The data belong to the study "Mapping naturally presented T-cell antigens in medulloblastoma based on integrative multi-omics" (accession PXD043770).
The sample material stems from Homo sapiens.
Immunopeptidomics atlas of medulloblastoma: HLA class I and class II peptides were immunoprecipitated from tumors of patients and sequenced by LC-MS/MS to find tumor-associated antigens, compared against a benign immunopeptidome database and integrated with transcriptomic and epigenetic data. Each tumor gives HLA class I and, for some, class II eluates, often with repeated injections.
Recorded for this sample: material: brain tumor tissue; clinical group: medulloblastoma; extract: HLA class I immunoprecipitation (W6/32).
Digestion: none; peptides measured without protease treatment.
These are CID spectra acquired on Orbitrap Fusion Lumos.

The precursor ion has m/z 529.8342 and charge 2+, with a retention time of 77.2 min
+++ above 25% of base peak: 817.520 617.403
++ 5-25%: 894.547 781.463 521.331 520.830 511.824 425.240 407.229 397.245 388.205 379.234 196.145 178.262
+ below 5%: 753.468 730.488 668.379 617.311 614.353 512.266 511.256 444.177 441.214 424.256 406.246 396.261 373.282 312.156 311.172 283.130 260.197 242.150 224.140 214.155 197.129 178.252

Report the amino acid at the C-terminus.
The residue is lysine (K).

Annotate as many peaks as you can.
260.20: y2 | 373.28: y3 | 617.40: y5 | 730.49: y6 | 817.52: y7 | 242.15: b2 | 224.14: b2-H2O | 311.17: b3-H2O | 312.16: b3-NH3 | 424.26: b4-H2O | 425.24: b4-NH3 | 668.38: b6-H2O | 781.46: b7-H2O | 894.55: b8-H2O | 214.16: a2 | 520.83: parent-H2O++

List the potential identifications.
QISIPFLLK (99%)